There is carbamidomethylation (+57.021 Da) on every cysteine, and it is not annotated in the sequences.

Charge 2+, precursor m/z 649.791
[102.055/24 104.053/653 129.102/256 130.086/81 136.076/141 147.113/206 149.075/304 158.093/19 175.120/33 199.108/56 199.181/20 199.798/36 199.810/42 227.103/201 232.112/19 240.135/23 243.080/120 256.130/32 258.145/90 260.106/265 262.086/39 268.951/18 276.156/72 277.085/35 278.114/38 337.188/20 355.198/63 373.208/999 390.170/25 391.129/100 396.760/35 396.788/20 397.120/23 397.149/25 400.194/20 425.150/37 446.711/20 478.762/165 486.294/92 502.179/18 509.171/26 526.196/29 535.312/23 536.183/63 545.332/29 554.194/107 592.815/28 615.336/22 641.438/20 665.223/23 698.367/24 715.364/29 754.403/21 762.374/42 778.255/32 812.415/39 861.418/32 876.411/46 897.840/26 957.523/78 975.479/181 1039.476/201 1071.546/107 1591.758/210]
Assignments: y1 at 147.113, y2 at 276.156, y3 at 373.208, y4 at 486.294, y5 at 615.336, y6 at 762.374, y7 at 876.411, y8 at 1039.476, b2 at 260.106, y1-H2O at 129.102, y1-NH3 at 130.086, y2-H2O at 258.145, y3-H2O at 355.198, y7-CH4SO at 812.415, y8-CH4SO at 975.479, b2-NH3 at 243.080, a2 at 232.112, int PE-CO at 199.108, int PE at 227.103, int NM(ox) at 262.086, int M(ox)E at 277.085, int YN at 278.114, int M(ox)EI at 390.170, int NM(ox)E at 391.129, int YNM(ox) at 425.150, int YNM(ox)E at 554.194, E immonium at 102.055, M immonium at 104.053, Y immonium at 136.076
Best candidate: MQYNM(ox)EIPEK
Chance of being right: 99%
Formula: C55H87N13O19S2 | Calculated monoisotopic mass: 1297.5683 Da | Matched intensity: 72% | Bonds covered: 8 of 9 | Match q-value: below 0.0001 | Measured neutral mass: 1297.567 Da | Stretches of unproven order: M1-Q2

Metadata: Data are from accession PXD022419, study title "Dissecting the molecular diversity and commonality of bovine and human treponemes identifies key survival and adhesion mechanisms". Protein digestion was performed with trypsin. Instrument of acquisition: Q Exactive.